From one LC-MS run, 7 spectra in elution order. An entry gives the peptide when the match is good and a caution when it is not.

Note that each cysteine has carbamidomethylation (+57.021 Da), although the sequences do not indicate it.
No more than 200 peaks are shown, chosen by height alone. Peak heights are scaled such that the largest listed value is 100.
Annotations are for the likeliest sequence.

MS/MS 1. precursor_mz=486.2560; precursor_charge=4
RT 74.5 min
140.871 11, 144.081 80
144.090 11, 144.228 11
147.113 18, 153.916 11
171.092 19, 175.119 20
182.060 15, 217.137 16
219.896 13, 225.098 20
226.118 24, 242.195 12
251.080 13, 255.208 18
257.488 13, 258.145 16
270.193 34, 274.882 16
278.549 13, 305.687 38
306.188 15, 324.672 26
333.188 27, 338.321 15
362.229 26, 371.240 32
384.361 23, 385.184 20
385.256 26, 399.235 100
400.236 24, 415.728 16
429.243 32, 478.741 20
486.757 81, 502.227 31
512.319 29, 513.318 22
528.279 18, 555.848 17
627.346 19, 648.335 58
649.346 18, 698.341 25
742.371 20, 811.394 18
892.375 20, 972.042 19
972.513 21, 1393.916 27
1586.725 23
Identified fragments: [(147.113, "y1+"), (242.195, "a2+"), (258.145, "y2-NH3+"), (270.193, "b2+"), (305.687, "y5-NH3++"), (306.188, "y5-NH3++ M+1"), (371.240, "a3+"), (399.235, "b3+"), (400.236, "b3+ M+1"), (429.243, "y7++"), (502.227, "DTER internal"), (512.319, "b4+"), (513.318, "b4+ M+1"), (627.346, "b5+"), (742.371, "b6+"), (972.513, "y8+")]
Proposed peptide: RLELDDNLDTERPVQK picked at isotope +1
Confidence in the match: 98%
Formula: C81H137N25O30; Precursor neutral mass: 1940.995 Da (M+1 peak)

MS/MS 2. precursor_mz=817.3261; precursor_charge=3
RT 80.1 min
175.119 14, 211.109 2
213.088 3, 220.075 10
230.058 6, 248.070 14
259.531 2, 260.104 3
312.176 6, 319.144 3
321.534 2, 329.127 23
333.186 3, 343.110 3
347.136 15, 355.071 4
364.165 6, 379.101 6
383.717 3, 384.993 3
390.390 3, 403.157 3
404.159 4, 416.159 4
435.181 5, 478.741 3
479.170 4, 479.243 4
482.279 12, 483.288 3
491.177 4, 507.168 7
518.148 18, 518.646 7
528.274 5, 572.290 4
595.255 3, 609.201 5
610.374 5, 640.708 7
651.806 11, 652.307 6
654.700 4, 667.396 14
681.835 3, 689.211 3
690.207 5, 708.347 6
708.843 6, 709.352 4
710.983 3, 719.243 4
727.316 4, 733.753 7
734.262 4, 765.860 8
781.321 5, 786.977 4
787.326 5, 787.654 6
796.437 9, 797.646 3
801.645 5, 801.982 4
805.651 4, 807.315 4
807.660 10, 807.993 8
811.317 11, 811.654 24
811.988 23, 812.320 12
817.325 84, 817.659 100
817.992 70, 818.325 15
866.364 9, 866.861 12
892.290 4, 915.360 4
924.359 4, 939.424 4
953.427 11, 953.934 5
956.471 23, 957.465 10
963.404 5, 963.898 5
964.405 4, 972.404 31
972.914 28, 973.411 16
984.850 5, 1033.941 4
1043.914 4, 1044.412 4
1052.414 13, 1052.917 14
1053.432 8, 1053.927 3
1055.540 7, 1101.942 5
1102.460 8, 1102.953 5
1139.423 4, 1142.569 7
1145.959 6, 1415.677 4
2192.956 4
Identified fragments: none
Proposed peptide: none found
Precursor neutral mass: 2448.956 Da

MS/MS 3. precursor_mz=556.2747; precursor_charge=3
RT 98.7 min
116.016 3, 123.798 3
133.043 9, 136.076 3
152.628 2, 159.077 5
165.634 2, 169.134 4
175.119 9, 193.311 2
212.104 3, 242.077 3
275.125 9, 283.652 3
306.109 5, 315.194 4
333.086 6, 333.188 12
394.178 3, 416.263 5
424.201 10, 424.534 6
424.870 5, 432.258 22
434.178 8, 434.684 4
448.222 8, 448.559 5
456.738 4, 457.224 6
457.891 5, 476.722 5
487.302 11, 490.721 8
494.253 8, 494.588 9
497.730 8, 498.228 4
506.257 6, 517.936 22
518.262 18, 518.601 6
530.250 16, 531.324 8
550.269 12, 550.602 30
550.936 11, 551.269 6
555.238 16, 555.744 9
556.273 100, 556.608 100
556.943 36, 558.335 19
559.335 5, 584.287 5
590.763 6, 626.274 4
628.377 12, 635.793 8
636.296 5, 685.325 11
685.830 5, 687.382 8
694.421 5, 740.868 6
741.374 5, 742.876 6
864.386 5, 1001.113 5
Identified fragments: [(159.077, "a2+"), (175.119, "y1+"), (416.263, "y3+"), (434.178, "b8++"), (434.684, "b8++ M+1"), (487.302, "y4+"), (490.721, "b9++"), (494.253, "y13+++"), (494.588, "y13+++ M+1"), (550.269, "precursor-H2O+++"), (550.602, "precursor-NH3+++"), (550.936, "precursor-NH3+++ M+1"), (551.269, "precursor-NH3+++ M+2"), (556.273, "precursor+++"), (556.608, "precursor+++ M+1"), (556.943, "precursor+++ M+2"), (558.335, "y5+"), (559.335, "y5+ M+1"), (584.287, "y10++"), (590.763, "b11++"), (626.274, "b12++"), (687.382, "y6+"), (740.868, "y13++"), (741.374, "y13++ M+1")]
Proposed peptide: DANAKLSELEAALQR plus a calcium ion in place of two protons (+37.947 Da), site not determined
Confidence in the match: 90%
Precursor neutral mass: 1665.802 Da

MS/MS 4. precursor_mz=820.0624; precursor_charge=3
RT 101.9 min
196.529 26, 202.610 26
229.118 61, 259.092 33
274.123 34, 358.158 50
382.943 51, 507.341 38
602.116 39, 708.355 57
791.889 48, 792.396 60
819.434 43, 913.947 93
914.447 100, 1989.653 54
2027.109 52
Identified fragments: [(229.118, "b2+"), (358.158, "b3+"), (791.889, "y13++"), (792.396, "y13++ M+1"), (913.947, "y15++"), (914.447, "y15++ M+1")]
Proposed peptide: VEELCPFPLDSLQQEM[+15.9949]SKYK picked at isotope +1
Confidence in the match: 60%
Precursor neutral mass: 2457.165 Da (M+1 peak)

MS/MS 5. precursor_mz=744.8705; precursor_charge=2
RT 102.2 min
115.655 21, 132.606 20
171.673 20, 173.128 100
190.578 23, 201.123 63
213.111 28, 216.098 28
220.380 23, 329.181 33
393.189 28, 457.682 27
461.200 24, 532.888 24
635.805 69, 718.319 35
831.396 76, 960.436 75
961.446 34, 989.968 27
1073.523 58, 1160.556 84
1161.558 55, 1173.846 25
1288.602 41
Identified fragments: [(173.128, "a2+"), (201.123, "b2+"), (216.098, "QS internal"), (329.181, "b3+"), (393.189, "y3+"), (635.805, "y11-H2O++"), (718.319, "y6+"), (831.396, "y7+"), (960.436, "y8+"), (961.446, "y8+ M+1"), (1073.523, "y9+"), (1160.556, "y10+"), (1161.558, "y10+ M+1"), (1288.602, "y11+")]
Proposed peptide: TVQSLEIDLD[-18.0106]SMR
Confidence in the match: 45%
Runners-up: TVQSLEID[-18.0106]LDSMR (confidence 40%)
The peaks do not settle the modification site.
Precursor neutral mass: 1487.726 Da

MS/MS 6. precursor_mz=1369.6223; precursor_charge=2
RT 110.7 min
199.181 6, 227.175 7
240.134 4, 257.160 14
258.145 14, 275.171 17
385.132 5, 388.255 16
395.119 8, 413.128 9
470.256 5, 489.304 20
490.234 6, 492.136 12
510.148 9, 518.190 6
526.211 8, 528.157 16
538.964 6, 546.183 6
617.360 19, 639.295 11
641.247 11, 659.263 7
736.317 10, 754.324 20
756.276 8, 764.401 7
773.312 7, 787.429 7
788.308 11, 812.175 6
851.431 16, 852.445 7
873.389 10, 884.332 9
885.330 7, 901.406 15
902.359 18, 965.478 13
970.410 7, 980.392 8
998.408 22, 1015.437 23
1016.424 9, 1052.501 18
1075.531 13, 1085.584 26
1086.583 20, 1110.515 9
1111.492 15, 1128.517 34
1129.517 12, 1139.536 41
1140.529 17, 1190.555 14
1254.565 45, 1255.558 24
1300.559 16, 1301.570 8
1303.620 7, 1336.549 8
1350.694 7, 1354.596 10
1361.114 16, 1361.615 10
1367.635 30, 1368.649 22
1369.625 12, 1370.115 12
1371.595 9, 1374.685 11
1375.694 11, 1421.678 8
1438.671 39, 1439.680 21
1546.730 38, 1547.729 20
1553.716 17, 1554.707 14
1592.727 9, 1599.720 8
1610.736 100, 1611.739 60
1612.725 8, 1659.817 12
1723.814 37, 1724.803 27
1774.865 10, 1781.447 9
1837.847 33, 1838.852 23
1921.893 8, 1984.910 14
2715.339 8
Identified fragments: [(199.181, "a2+"), (227.175, "b2+"), (257.160, "y2-H2O+"), (258.145, "y2-NH3+"), (275.171, "y2+"), (388.255, "y3+"), (413.128, "ED[-18.0106]GE internal"), (489.304, "y4+"), (490.234, "M[+15.9949]QTI internal"), (617.360, "y5+"), (639.295, "b6+"), (736.317, "b7-H2O+"), (754.324, "b7+"), (764.401, "y6+"), (787.429, "y7-CH4SO+"), (851.431, "y7+"), (901.406, "b8+"), (965.478, "y8+"), (998.408, "b9-NH3+"), (1015.437, "b9+"), (1052.501, "y9+"), (1075.531, "y10-CH4SO+"), (1110.515, "b10-H2O+"), (1111.492, "b10-NH3+"), (1128.517, "b10+"), (1129.517, "b10+ M+1"), (1139.536, "y10+"), (1140.529, "y10+ M+1"), (1190.555, "y11-CH4SO+"), (1254.565, "y11+"), (1255.558, "y11+ M+1"), (1300.559, "b12+"), (1301.570, "b12+ M+1"), (1354.596, "b13-NH3+"), (1361.114, "precursor-NH3++"), (1361.615, "precursor-NH3++ M+1"), (1367.635, "y12+"), (1368.649, "y12+ M+1"), (1369.625, "precursor++"), (1370.115, "precursor++ M+1"), (1371.595, "b13+"), (1374.685, "y13-CH4SO+"), (1375.694, "y13-CH4SO+ M+1"), (1421.678, "y13-NH3+"), (1438.671, "y13+"), (1439.680, "y13+ M+1"), (1546.730, "y15-CH4SO+"), (1547.729, "y15-CH4SO+ M+1"), (1553.716, "y14+"), (1554.707, "y14+ M+1"), (1592.727, "y15-H2O+"), (1599.720, "b15+"), (1610.736, "y15+"), (1611.739, "y15+ M+1"), (1659.817, "y16-CH4SO+"), (1723.814, "y16+"), (1724.803, "y16+ M+1"), (1837.847, "y17+"), (1838.852, "y17+ M+1"), (1984.910, "y18+")]
Proposed peptide: LLED[-18.0106]GEDFNLGDALDSSNSM[+15.9949]QTIQK
Confidence in the match: 40%
Runners-up: LLEDGED[-18.0106]FNLGDALDSSNSM[+15.9949]QTIQK (confidence 20%); LLEDGE[-18.0106]DFNLGDALDSSNSM[+15.9949]QTIQK (confidence 15%); LLE[-18.0106]DGEDFNLGDALDSSNSM[+15.9949]QTIQK (confidence 15%)
The peaks do not settle the modification site.
Precursor neutral mass: 2737.230 Da

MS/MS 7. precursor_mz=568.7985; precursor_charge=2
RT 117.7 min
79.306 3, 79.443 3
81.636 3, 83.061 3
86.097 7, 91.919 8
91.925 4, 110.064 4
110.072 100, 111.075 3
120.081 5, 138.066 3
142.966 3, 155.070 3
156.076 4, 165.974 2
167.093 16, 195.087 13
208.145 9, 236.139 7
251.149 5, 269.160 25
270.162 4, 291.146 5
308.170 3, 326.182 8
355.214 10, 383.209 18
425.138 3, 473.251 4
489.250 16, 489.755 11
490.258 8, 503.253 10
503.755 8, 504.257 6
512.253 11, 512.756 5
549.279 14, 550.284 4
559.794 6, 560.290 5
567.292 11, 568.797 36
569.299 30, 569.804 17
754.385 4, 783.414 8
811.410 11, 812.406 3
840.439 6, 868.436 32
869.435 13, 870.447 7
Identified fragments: [(86.097, "imm. L/I"), (110.072, "imm. H"), (111.075, "imm. H M+1"), (251.149, "b2+"), (269.160, "y2+"), (270.162, "y2+ M+1"), (383.209, "y3+"), (503.253, "b8++"), (503.755, "b8++ M+1"), (504.257, "b8++ M+2"), (559.794, "precursor-H2O++"), (568.797, "precursor++"), (569.299, "precursor++ M+1"), (569.804, "precursor++ M+2"), (754.385, "b6+"), (840.439, "a7+"), (868.436, "b7+"), (869.435, "b7+ M+1")]
Proposed peptide: HLYDPKNHI
Confidence in the match: 85%
Formula: C52H77N15O14; Precursor neutral mass: 1135.582 Da

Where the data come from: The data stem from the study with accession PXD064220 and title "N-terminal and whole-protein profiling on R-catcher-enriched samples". Species of origin: Homo sapiens. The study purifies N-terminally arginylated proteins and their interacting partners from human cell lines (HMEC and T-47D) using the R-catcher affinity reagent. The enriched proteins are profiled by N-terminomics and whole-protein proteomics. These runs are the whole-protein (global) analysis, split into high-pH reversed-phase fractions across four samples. Enzymatic digestion was performed using trypsin. Which instrument and fragmentation? Q Exactive and HCD.